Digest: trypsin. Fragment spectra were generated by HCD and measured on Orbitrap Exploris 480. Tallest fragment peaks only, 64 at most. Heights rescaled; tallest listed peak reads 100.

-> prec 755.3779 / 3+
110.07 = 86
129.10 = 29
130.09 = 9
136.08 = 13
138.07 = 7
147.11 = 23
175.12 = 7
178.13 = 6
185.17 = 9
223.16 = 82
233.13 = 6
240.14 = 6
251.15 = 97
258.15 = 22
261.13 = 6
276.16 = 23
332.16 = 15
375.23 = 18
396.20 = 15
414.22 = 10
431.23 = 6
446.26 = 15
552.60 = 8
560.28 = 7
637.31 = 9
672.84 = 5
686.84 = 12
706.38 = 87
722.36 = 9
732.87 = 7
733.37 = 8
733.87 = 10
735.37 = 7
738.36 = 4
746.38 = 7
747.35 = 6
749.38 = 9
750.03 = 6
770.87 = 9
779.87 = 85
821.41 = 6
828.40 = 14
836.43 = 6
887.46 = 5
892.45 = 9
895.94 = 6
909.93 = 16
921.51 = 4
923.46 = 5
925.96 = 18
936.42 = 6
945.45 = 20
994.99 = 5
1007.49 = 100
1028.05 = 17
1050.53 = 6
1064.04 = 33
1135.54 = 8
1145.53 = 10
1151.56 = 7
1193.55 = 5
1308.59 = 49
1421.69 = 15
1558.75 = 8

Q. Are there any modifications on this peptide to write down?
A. The answer is no.

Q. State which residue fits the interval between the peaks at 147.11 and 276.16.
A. That is a gap of 129.05, so it matches glutamate (E) (residue mass 129.04).

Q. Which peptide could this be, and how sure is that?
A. HLYGMVREETGVADPYAVEK, probability 99%

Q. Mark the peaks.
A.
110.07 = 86 immonium H
129.10 = 29 y1-H2O+
130.09 = 9 y1-NH3+
136.08 = 13 immonium Y
138.07 = 7 unknown
147.11 = 23 y1+
175.12 = 7 unknown
178.13 = 6 unknown
185.17 = 9 unknown
223.16 = 82 a2+
233.13 = 6 PY-CO internal
240.14 = 6 unknown
251.15 = 97 b2+
258.15 = 22 y2-H2O+
261.13 = 6 PY internal
276.16 = 23 y2+
332.16 = 15 PYA internal
375.23 = 18 y3+
396.20 = 15 b3-H2O+
414.22 = 10 b3+
431.23 = 6 PYAV internal
446.26 = 15 y4+
552.60 = 8 unknown
560.28 = 7 PYAVE internal
637.31 = 9 b11++
672.84 = 5 unknown
686.84 = 12 b12++
706.38 = 87 y6+
722.36 = 9 b13++
732.87 = 7 unknown
733.37 = 8 unknown
733.87 = 10 unknown
735.37 = 7 unknown
738.36 = 4 unknown
746.38 = 7 unknown
747.35 = 6 unknown
749.38 = 9 precursor-H2O+++
750.03 = 6 unknown
770.87 = 9 b14-H2O++
779.87 = 85 b14++
821.41 = 6 y7+
828.40 = 14 b15++
836.43 = 6 unknown
887.46 = 5 unknown
892.45 = 9 y8+
895.94 = 6 unknown
909.93 = 16 b16++
921.51 = 4 unknown
923.46 = 5 unknown
925.96 = 18 y17++
936.42 = 6 unknown
945.45 = 20 b17++
994.99 = 5 b18++
1007.49 = 100 y18++
1028.05 = 17 unknown
1050.53 = 6 unknown
1064.04 = 33 y19++
1135.54 = 8 unknown
1145.53 = 10 unknown
1151.56 = 7 unknown
1193.55 = 5 unknown
1308.59 = 49 unknown
1421.69 = 15 unknown
1558.75 = 8 b14+

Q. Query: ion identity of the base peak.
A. You are looking at y18++ at m/z 1007.49, which corresponds to the last 18 residues (YGMVREETGVADPYAVEK), charge 2+.